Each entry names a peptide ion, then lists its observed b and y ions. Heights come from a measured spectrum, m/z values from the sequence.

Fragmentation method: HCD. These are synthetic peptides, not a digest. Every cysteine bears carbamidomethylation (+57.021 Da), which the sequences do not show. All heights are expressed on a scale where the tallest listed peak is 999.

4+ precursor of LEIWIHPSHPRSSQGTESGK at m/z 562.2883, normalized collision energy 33
147.113 [79] [y1]
204.134 [43] [y2]
243.134 [300] [b2]
291.166 [82] [y3]
356.218 [30] [b3]
420.209 [9] [y4]
485.571 [54] [y14^3+]
521.257 [20] [y5]
531.257 [177] [y15^3+]
542.297 [34] [b4]
567.281 [72] [y11^2+]
568.952 [29] [y16^3+]
630.978 [86] [y17^3+]
635.810 [42] [y12^2+]
668.673 [157] [y18^3+]
679.326 [103] [y13^2+]
711.687 [53] [y19^3+]
727.853 [999] [y14^2+]
796.382 [225] [y15^2+]
852.924 [82] [y16^2+]
880.401 [14] [y9]
945.964 [47] [y17^2+]
1133.555 [59] [y11]
1270.613 [12] [y12]
1454.698 [29] [y14]

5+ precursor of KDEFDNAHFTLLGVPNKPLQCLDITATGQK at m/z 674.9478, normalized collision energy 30
147.113 [39] [y1]
244.129 [6] [b2]
275.171 [12] [y2]
303.166 [14] [y6^2+]
332.193 [58] [y3]
359.708 [13] [y7^2+]
373.172 [9] [b3]
433.241 [89] [y4]
479.207 [27] [b8^2+]
504.278 [122] [y5]
552.741 [35] [b9^2+]
553.779 [18] [y10^2+]
595.317 [97] [y16^3+]
603.265 [159] [b10^2+]
605.325 [268] [y6]
659.807 [176] [b11^2+]
675.346 [999] [b18^3+]
716.349 [101] [b12^2+]
718.409 [99] [y7]
722.877 [30] [y13^2+]
744.859 [487] [b13^2+]
786.924 [33] [y14^2+]
794.394 [185] [b14^2+]
833.436 [168] [y8]
843.946 [20] [y15^2+]
892.472 [205] [y16^2+]
946.520 [27] [y9]
1106.551 [19] [y10]
1444.746 [18] [y13]

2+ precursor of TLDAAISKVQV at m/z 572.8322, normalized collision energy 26
118.086 [52] [y1]
215.139 [697] [b2]
246.145 [126] [y2]
330.166 [555] [b3]
345.213 [46] [y3]
372.734 [6] [y7^2+]
400.729 [21] [b8^2+]
401.203 [214] [b4]
450.263 [25] [b9^2+]
465.766 [9] [y9^2+]
472.240 [292] [b5]
473.308 [140] [y4]
514.293 [71] [b10^2+]
522.308 [15] [y10^2+]
560.340 [681] [y5]
585.324 [109] [b6]
672.356 [31] [b7]
673.424 [604] [y6]
744.461 [467] [y7]
800.451 [42] [b8]
815.499 [283] [y8]
899.520 [201] [b9]
930.525 [999] [y9]
1027.578 [65] [b10]
1043.609 [11] [y10]

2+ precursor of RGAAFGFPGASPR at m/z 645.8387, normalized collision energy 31
175.119 [538] [y1]
272.172 [523] [y2]
359.204 [207] [y3]
430.241 [68] [y4]
431.222 [76] [b9^2+]
503.272 [79] [b5]
558.783 [56] [b12^2+]
560.294 [208] [b6]
584.315 [420] [y6]
707.362 [964] [b7]
731.383 [60] [y7]
788.405 [392] [y8]
861.437 [208] [b9]
932.474 [367] [b10]
935.473 [208] [y9]
1006.510 [179] [y10]
1019.506 [999] [b11]
1077.548 [215] [y11]
1116.558 [90] [b12]
1134.569 [869] [y12]

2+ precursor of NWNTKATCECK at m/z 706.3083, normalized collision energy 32
147.113 [230] [y1]
301.130 [786] [b2]
307.143 [754] [y2]
415.172 [213] [b3]
436.186 [126] [y3]
448.702 [87] [y7^2+]
516.220 [83] [b4]
556.247 [344] [y9^2+]
596.217 [280] [y4]
649.287 [425] [y10^2+]
697.264 [579] [y5]
715.352 [66] [b6]
768.302 [958] [y6]
896.396 [547] [y7]
997.444 [660] [y8]
1105.473 [84] [b9]
1111.487 [999] [y9]

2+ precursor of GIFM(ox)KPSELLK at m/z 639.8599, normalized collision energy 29
147.113 [334] [y1]
171.113 [132] [b2]
260.197 [214] [y2]
318.181 [289] [b3]
373.281 [96] [y3]
407.755 [24] [y7^2+]
453.723 [22] [b8^2+]
465.217 [130] [b4]
481.273 [164] [y8^2+]
502.324 [25] [y4]
510.265 [30] [b9^2+]
554.807 [888] [y9^2+]
566.807 [7] [b10^2+]
589.356 [38] [y5]
593.312 [55] [b5]
611.349 [56] [y10^2+]
686.408 [999] [y6]
690.364 [11] [b6]
777.396 [9] [b7]
814.503 [428] [y7]
906.439 [106] [b8]
961.539 [181] [y8]
1019.523 [160] [b9]
1108.607 [200] [y9]
1132.607 [116] [b10]

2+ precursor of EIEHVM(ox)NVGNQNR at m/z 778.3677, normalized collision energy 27
175.119 [31] [y1]
289.162 [42] [y2]
417.220 [38] [y3]
509.235 [277] [b4]
531.263 [62] [y4]
588.285 [471] [y5]
592.783 [999] [y10^2+]
608.304 [418] [b5]
657.304 [531] [y11^2+]
687.353 [114] [y6]
713.846 [183] [y12^2+]
755.339 [122] [b6]
801.396 [269] [y7]
948.432 [490] [y8]
968.451 [184] [b8]
1025.472 [64] [b9]
1047.500 [348] [y9]
1184.559 [50] [y10]

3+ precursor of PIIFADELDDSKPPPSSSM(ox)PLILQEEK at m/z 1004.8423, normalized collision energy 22
147.113 [37] [y1]
211.144 [431] [b2]
276.155 [46] [y2]
324.228 [340] [b3]
405.198 [25] [y3]
471.297 [153] [b4]
542.334 [164] [b5]
646.341 [116] [y5]
657.361 [112] [b6]
721.364 [38] [b13^2+]
759.425 [54] [y6]
769.891 [40] [b14^2+]
786.403 [185] [y14^2+]
786.403 [185] [b7]
834.929 [999] [y15^2+]
898.977 [82] [y16^2+]
899.487 [129] [b8]
905.449 [44] [b17^2+]
942.493 [170] [y17^2+]
948.965 [47] [b18^2+]
969.562 [121] [y8]
1014.514 [71] [b9]
1022.483 [91] [b19^2+]
1057.520 [208] [y19^2+]
1114.062 [140] [y20^2+]
1129.541 [131] [b10]
1178.583 [125] [y21^2+]
1184.093 [60] [b22^2+]
1216.573 [75] [b11]
1236.097 [202] [y22^2+]
1271.615 [206] [y23^2+]
1344.668 [294] [b12]
1345.149 [326] [y24^2+]
1401.691 [277] [y25^2+]

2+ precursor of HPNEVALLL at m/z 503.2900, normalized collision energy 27
132.102 [481] [y1]
235.119 [56] [b2]
245.186 [303] [y2]
289.140 [34] [b5^2+]
324.659 [102] [b6^2+]
381.201 [29] [b7^2+]
437.743 [45] [b8^2+]
577.273 [49] [b5]
648.310 [440] [b6]
761.394 [999] [b7]
874.478 [284] [b8]

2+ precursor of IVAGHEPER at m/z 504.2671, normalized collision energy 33
175.119 [71] [y1]
213.160 [229] [b2]
334.162 [190] [y5^2+]
362.672 [145] [y6^2+]
398.191 [517] [y7^2+]
401.214 [293] [y3]
447.725 [335] [y8^2+]
530.257 [109] [y4]
724.337 [230] [y6]
795.374 [999] [y7]
894.443 [147] [y8]

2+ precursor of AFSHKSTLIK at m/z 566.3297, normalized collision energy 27
147.113 [956] [y1]
219.113 [224] [b2]
260.197 [294] [y2]
413.761 [339] [y7^2+]
457.277 [999] [y8^2+]
493.277 [219] [b9^2+]
530.811 [368] [y9^2+]
561.361 [252] [y5]
689.456 [323] [y6]
872.462 [417] [b8]
913.547 [270] [y8]
985.547 [598] [b9]